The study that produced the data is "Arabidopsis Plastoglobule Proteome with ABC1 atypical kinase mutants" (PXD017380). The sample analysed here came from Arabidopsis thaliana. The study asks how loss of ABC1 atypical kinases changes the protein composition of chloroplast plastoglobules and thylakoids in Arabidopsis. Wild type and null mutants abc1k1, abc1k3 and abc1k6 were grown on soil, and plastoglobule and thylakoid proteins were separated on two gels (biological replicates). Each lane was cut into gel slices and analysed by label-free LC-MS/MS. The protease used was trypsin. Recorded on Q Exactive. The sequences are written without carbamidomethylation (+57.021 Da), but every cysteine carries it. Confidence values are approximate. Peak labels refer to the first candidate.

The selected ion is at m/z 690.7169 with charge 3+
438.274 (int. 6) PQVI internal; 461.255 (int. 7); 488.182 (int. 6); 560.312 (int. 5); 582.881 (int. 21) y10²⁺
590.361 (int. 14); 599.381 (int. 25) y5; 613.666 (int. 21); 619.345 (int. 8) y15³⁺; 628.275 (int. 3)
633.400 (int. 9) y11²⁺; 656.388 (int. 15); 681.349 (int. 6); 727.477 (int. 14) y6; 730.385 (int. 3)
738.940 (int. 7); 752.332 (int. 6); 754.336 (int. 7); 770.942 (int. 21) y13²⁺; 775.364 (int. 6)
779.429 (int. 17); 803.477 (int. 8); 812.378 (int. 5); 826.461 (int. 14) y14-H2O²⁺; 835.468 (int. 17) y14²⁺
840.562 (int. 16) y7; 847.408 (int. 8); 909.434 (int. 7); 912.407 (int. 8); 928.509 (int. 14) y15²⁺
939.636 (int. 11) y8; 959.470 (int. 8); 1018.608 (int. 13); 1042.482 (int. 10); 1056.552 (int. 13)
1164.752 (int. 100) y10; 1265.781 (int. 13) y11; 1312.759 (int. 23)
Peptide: TLWEM(ox)QTPQVIKPELLK (firm)
PTMs: oxidation on M5
Precursor mass error: +2.8 ppm
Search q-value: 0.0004